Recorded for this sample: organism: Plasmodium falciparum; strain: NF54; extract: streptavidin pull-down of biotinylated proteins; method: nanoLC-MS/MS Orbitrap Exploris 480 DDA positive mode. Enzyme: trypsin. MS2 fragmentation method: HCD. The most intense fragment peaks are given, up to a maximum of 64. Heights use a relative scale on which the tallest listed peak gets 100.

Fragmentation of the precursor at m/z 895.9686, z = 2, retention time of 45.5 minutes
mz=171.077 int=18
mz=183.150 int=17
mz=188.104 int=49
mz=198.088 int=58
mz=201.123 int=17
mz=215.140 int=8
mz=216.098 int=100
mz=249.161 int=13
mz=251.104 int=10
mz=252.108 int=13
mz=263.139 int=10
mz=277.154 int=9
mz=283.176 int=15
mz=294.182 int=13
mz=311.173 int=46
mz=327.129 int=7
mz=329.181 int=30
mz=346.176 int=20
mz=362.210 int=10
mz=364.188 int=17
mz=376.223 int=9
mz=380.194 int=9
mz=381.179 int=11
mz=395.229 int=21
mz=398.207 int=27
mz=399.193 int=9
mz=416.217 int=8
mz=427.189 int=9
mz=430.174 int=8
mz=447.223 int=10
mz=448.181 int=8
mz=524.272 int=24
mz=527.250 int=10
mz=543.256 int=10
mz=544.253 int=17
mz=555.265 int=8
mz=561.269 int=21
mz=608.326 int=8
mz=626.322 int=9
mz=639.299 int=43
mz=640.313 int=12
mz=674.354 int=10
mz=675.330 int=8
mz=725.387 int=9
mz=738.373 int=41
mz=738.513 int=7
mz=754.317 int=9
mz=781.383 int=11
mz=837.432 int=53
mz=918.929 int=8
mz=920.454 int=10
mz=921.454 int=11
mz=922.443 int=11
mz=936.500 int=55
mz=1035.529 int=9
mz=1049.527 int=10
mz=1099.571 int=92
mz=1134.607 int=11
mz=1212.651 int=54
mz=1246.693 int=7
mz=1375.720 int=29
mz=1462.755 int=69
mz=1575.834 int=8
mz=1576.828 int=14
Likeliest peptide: NTISYLYVVVDETFK - firm
Chemical formula: C84H127N17O26; Theoretical neutral mass: 1789.9138 Da; Share of listed intensity explained: 77%; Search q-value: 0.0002; Precursor neutral mass: 1789.923 Da
Fragment matches: 294.182 is y(2)+; 395.229 is y(3)+; 524.272 is y(4)+; 639.299 is y(5)+; 738.373 is y(6)+; 837.432 is y(7)+; 936.500 is y(8)+; 1099.571 is y(9)+; 1212.651 is y(10)+; 1375.720 is y(11)+; 1462.755 is y(12)+; 1575.834 is y(13)+; 216.098 is b(2)+; 329.181 is b(3)+; 416.217 is b(4)+; 277.154 is y(2)-NH3+; 198.088 is b(2)-H2O+; 311.173 is b(3)-H2O+; 398.207 is b(4)-H2O+; 399.193 is b(4)-NH3+; 561.269 is b(5)-H2O+; 674.354 is b(6)-H2O+; 675.330 is b(6)-NH3+; 1134.607 is b(10)-H2O+; 188.104 is a(2)+; 201.123 is IS internal; 215.140 is TI internal; 251.104 is SY internal; 263.139 is YV internal; 346.176 is ISY-H2O internal; 362.210 is YVV internal; 364.188 is ISY internal; 376.223 is LYV internal; 527.250 is SYLY internal; 1576.828 is y(13)+ iso1